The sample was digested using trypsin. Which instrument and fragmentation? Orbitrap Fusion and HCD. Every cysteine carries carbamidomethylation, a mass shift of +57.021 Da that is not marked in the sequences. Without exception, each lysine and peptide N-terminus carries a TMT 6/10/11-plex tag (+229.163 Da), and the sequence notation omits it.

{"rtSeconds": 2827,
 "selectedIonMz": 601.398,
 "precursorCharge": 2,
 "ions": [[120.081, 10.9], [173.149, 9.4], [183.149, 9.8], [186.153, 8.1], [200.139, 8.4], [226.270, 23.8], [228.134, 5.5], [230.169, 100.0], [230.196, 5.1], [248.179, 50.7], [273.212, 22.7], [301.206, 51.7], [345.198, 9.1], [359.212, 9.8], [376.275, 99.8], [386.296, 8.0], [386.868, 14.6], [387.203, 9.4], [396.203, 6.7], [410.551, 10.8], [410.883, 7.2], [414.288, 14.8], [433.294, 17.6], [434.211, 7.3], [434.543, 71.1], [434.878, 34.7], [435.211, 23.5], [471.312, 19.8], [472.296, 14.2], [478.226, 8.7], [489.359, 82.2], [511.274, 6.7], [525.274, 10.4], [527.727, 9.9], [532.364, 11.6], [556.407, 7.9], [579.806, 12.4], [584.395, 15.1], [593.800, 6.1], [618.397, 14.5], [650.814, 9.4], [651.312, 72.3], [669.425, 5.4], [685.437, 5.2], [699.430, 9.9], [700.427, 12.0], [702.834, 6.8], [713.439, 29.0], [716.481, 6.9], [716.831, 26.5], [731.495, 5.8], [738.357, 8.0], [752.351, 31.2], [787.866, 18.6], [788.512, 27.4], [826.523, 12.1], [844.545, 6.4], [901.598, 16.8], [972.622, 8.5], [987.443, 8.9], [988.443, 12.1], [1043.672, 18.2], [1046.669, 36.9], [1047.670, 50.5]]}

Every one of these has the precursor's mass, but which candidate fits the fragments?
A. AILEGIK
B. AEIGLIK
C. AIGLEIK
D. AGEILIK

Option C.

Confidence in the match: very strong, 99%
Ions assigned: 376.275: y1; 489.359: y2; 618.397: y3; 731.495: y4; 788.512: y5; 901.598: y6; 301.206: b1; 414.288: b2; 471.312: b3; 584.395: b4; 713.439: b5; 826.523: b6; 273.212: a1; 386.296: a2; 230.169: cleaved tag